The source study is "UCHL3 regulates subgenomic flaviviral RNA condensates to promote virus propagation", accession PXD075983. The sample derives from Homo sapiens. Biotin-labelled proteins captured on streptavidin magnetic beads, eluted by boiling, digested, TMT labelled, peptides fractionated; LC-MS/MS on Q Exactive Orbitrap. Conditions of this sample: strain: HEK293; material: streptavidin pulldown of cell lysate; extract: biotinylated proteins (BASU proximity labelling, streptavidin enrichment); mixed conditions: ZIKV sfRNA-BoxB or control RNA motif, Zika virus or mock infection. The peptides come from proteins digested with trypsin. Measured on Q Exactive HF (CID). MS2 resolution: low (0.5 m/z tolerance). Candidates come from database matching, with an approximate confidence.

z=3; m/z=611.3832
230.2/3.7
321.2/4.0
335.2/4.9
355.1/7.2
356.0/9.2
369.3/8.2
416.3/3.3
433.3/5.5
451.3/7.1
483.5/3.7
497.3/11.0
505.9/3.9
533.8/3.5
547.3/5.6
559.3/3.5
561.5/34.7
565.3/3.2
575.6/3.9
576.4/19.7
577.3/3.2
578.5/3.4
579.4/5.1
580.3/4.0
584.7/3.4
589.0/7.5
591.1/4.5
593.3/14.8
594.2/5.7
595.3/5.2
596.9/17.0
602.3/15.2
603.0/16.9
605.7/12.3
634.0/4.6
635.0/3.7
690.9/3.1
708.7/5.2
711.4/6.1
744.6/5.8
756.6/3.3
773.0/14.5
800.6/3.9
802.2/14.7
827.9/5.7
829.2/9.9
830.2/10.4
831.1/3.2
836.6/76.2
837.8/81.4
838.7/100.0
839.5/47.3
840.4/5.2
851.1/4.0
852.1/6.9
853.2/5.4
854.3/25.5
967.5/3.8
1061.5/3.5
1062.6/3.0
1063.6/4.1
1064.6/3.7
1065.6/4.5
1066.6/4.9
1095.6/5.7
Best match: [TMTpro]-K[TMTpro]QQQVPVAGIR
ID confidence: high, 99%
Modified residues: a TMTpro tag on the N-terminus and a TMTpro tag on K1; Elemental formula: C69[13C]14H144N20[15N]4O21; Mass error: -0.6 ppm; Matched intensity: 28%; Bond coverage: 7 of 10; Protein match: Mediator of RNA polymerase II transcription subunit 20 (MED20, Q9H944); Protein's organism: Homo sapiens; Order not shown by the fragments: V5-V7, I10-R11
Identified fragments: 416.3 [y4]; 711.4 [y7]; 356.0 [y7++]; 967.5 [y9]; 1095.6 [y10]; 369.3 [b1++]; 497.3 [b3++]; 561.5 [b4++]; 744.6 [b8++]; 773.0 [b9++]; 837.8 [a2]; 602.3 [b5-NH3++ or b5-H2O++]; 605.7 [prec-H2O+++]